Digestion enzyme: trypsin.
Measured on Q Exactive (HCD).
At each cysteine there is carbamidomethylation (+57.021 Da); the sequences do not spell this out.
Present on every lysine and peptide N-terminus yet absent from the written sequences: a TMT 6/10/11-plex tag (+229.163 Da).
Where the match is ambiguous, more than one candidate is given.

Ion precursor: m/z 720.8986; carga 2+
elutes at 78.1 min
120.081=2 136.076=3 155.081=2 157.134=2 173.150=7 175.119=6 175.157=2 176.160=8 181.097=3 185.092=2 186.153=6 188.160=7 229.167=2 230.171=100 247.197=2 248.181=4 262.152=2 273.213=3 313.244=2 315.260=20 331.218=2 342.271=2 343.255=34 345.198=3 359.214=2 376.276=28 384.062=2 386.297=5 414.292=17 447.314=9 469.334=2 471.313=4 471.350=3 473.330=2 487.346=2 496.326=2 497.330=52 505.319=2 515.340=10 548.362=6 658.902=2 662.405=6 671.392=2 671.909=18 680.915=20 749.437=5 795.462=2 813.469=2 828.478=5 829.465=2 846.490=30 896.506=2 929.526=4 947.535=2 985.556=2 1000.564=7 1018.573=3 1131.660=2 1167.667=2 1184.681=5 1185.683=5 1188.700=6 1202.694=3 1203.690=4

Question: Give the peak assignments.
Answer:
y1 376.28
y2 447.31
y3 548.36
y4 662.41
y5 749.44
y6 846.49
b1 343.26
b2 414.29
y6-H2O 828.48
y6-NH3 829.47
y7-H3PO4 929.53
y8-H3PO4 1000.56
b3-H3PO4 497.33
b6-H3PO4 795.46
b7-H3PO4 896.51
a1 315.26
a2 386.30
precursor-H3PO4(2+) 671.91
internal PS 185.09
tag ion 230.17

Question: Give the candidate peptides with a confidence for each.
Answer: LAT[Phospho]PSNTAK (confidence 99%)

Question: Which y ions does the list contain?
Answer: y1, y2, y3, y4, y5 and y6.

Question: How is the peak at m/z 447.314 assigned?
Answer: m/z 447.314 corresponds to y2, i.e. the last 2 residues (AK), charge 1+.